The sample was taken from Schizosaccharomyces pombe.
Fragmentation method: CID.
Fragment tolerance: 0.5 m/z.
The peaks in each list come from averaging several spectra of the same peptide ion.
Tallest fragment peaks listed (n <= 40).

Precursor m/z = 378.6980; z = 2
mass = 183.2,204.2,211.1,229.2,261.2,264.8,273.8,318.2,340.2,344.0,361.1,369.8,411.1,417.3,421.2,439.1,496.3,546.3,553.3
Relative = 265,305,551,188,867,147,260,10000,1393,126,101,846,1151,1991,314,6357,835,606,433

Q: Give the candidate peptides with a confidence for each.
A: E[Glu->pyro-Glu]VEVGGGK
Conf.: confident
Next best: -

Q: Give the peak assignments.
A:
* 183.2 = a2
* 204.2 = y2
* 211.1 = b2
* 261.2 = y3
* 273.8 = y6++
* 318.2 = y4
* 340.2 = b3
* 369.8 = p-H2O++
* 417.3 = y5
* 421.2 = b4-H2O
* 439.1 = b4
* 496.3 = b5
* 546.3 = y6
* 553.3 = b6

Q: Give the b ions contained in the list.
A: b2, b3, b4, b5 and b6.

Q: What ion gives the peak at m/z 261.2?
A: mz=261.2; ion=y3; description=the last 3 residues (GGK), charge 1+

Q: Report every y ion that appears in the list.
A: y2, y3, y4, y5 and y6.

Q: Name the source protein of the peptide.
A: Small ribosomal subunit protein eS7 (rps7, Q10101), residues 50 to 57.